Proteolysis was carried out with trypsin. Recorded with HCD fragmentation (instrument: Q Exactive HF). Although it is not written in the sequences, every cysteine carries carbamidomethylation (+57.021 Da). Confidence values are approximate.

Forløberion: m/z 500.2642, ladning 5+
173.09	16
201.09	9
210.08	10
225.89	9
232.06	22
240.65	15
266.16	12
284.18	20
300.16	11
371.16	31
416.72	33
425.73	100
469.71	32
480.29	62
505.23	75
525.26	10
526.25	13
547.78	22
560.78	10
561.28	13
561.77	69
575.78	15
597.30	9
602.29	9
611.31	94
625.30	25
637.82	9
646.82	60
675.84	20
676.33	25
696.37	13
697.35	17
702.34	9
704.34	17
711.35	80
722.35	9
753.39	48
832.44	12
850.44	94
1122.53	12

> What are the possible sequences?
ATAYHEAGHAIVAEILPGTDPVHK
Confidence in the match: confident, 99%

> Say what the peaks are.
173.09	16 b2
201.09	9 int EA
210.08	10 unassigned
225.89	9 unassigned
232.06	22 unassigned
240.65	15 y4++
266.16	12 y2-H2O
284.18	20 y2
300.16	11 int VAE
371.16	31 int PGTD
416.72	33 y8-H2O++
425.73	100 y8++
469.71	32 b9++
480.29	62 y4
505.23	75 b10++
525.26	10 unassigned
526.25	13 unassigned
547.78	22 unassigned
560.78	10 unassigned
561.28	13 unassigned
561.77	69 b11++
575.78	15 unassigned
597.30	9 unassigned
602.29	9 b12-H2O++
611.31	94 b12++
625.30	25 unassigned
637.82	9 b13-H2O++
646.82	60 b13++
675.84	20 unassigned
676.33	25 unassigned
696.37	13 y6
697.35	17 unassigned
702.34	9 b14-H2O++
704.34	17 unassigned
711.35	80 b14++
722.35	9 unassigned
753.39	48 y7
832.44	12 y8-H2O
850.44	94 y8
1122.53	12 b11

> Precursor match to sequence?
A theoretical m/z of 500.2625 puts the error at +3.4 ppm.

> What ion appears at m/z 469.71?
The peak at m/z 469.71 is assigned to b9++, which represents the first 9 residues (ATAYHEAGH), charge 2+.

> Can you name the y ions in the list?
y2, y4, y6, y7 and y8.

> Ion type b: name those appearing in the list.
b2, b9, b10, b11, b12, b13 and b14.